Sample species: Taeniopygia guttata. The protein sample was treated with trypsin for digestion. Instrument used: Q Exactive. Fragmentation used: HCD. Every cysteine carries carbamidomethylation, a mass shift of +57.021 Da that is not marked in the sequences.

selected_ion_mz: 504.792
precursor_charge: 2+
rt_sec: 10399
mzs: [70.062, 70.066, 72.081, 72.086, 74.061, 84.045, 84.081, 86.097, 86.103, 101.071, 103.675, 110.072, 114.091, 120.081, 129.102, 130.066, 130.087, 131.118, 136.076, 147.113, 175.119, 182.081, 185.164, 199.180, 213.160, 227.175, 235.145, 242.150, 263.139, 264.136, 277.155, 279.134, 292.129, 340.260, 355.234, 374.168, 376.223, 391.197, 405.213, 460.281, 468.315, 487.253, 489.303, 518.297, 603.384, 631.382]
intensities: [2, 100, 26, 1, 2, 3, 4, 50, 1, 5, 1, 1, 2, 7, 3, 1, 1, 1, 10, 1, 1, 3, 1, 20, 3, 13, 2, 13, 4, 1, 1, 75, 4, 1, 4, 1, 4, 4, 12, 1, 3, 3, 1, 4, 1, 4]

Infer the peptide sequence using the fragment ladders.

Given a precursor m/z of 504.792 and a charge of 2+, the neutral mass equals 1007.569 Da.

b ions in order from the N-terminus, measured from a proton (1.007):
b2 227.175: +226.168 = perhaps L/I + L/I
b3 340.260: +113.085 = L/I
b4 468.315: +128.055 = Q
b5 631.382: +163.067 = Y
Gap between the last b ion and the whole peptide (MH+, less water): 359.18 = an unread stretch

From these steps alone: [226.168]LQY[359.18]. Leu and Ile weigh the same, so both are written L.

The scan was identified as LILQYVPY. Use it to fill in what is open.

226.168 Da is LI, whose residues add up to 226.168.
359.18 Da is VPY, whose residues add up to 359.185.
Calculated mass 1007.569 Da; observed 1007.569 Da.

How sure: very strong
Peak identities: P immonium 70.066; V immonium 72.081; Q-NH3 immonium 84.045; L/I immonium 86.097; Q immonium 101.071; Y immonium 136.076; y1 182.081; a2 199.180; b2 227.175; int. YV-CO 235.145; int. LQ 242.150; int. YV 263.139; int. QY-CO 264.136; y2 279.134; int. QY 292.129; b3 340.260; int. ILQ 355.234; int. QYV 391.197; int. LQY 405.213; b4 468.315; int. ILQY 518.297; a5 603.384; b5 631.382